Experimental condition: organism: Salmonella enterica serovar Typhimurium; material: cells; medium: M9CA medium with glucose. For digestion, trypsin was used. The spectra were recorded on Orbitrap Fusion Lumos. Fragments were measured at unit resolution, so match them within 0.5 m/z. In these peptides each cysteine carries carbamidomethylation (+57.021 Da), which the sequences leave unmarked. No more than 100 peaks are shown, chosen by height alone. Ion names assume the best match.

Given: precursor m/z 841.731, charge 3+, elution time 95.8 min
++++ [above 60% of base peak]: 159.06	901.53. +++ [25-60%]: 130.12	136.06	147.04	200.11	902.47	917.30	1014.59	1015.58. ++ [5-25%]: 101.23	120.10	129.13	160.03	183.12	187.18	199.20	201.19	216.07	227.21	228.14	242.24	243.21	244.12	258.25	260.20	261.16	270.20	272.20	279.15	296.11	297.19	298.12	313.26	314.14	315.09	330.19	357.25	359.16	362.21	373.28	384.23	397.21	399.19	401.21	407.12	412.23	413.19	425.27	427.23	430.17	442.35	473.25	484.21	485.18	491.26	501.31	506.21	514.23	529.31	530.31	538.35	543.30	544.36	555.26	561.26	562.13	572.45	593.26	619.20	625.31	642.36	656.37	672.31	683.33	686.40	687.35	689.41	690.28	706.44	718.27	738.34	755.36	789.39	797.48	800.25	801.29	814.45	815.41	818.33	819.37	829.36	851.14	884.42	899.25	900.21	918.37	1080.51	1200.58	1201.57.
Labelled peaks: 129.13 is y1-18, 130.12 is y1-17, 136.06 is Y immonium, 147.04 is y1, 159.06 is W immonium, 183.12 is b2-17, 187.18 is y3^2, 200.11 is b2, 260.20 is y2, 297.19 is b3-18, 298.12 is b3-17, 373.28 is y3, 412.23 is b4-18, 413.19 is b4-17, 430.17 is b4, 501.31 is y4, 561.26 is b5, 572.45 is y5, 672.31 is b6-18, 686.40 is y6, 687.35 is y6 13C, 690.28 is b6, 755.36 is b12^2, 797.48 is y7-17, 800.25 is b7-18, 814.45 is y7, 815.41 is y7 13C, 818.33 is b7, 901.53 is y8, 902.47 is y8 13C, 917.30 is b8, 918.37 is b8 13C, 1014.59 is y9, 1015.58 is y9 13C, 1080.51 is b9, 1200.58 is y10, 1201.57 is y10 13C
Proposed sequence: AQDDMEQVYDQWLSQNAQLIK (possible); or AQDDMEQVYDQWISQNAQLIK (possible)
Mass alone cannot separate the I and L versions.